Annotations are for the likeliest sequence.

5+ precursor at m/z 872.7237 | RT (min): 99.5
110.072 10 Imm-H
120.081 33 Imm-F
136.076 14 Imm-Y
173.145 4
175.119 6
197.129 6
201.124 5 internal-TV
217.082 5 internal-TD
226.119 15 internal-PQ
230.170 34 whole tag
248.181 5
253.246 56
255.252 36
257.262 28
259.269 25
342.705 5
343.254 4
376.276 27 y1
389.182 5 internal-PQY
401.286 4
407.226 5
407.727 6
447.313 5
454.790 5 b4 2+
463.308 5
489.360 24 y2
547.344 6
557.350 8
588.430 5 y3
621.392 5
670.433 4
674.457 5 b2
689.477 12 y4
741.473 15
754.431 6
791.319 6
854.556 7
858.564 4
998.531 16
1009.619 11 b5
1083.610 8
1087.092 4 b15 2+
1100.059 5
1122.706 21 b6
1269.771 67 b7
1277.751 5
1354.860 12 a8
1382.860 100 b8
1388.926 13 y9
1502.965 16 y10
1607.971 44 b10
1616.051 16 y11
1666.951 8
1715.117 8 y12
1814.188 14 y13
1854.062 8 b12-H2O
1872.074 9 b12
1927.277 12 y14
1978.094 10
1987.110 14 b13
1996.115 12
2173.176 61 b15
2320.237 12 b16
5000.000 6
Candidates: {"(+229.16)-SK(+229.16)PHTLFLPQYTDADFILVVLNGK(+229.16)ATLTVLK(+229.16)": 0.98}
Modified residues: a TMT 6/10/11-plex tag on the N-terminus, a TMT 6/10/11-plex tag on K2, a TMT 6/10/11-plex tag on K24 and a TMT 6/10/11-plex tag on K31
Chemical formula: C194[13C]16H340N42[15N]4O52
Theoretical neutral mass: 4358.5793 Da
Mass error: +0.6 ppm
Explained intensity: 66%
Bond coverage: 21 of 30
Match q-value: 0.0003
Species: Pisum sativum

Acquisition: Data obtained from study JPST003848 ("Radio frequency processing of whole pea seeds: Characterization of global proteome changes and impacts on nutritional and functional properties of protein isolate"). The specimen is from Lathyrus oleraceus subsp. oleraceus. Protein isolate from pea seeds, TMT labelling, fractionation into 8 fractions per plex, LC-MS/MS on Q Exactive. Sample details: material: seed protein isolate. enzyme=trypsin. The mass spectrometer was Q Exactive.